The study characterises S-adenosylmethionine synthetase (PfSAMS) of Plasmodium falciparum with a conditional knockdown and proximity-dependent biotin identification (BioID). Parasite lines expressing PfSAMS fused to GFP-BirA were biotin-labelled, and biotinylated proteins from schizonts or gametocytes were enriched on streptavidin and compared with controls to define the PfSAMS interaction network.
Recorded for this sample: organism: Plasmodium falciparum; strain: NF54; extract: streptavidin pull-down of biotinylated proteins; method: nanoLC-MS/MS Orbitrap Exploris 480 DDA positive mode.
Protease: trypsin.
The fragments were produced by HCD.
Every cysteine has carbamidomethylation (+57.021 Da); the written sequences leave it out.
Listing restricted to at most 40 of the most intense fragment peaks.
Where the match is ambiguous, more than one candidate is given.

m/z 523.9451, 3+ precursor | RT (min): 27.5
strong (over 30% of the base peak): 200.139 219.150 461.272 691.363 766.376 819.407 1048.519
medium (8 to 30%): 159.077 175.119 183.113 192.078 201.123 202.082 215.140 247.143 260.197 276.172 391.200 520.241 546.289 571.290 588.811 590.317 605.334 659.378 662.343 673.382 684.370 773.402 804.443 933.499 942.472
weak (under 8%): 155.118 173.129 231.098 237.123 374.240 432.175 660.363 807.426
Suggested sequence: FVFKDEITESNIK (prob. 99%)
Molecular formula: C72H112N16O23
Precursor error: +3.1 ppm
Precursor neutral mass: 1568.813 Da
Stretches of unproven order: F1-V2, I12-K13
Fragment ions:
202.08: internal SN
215.14: internal IT
219.15: a2
231.10: internal TE
247.14: b2
260.20: y2
276.17: internal FK
374.24: y3
391.20: internal FKD
432.18: internal TESN
461.27: y4
520.24: internal FKDE
588.81: y10^2+
590.32: y5
662.34: y11^2+
691.36: y6
766.38: b6
804.44: y7
933.50: y8
1048.52: y9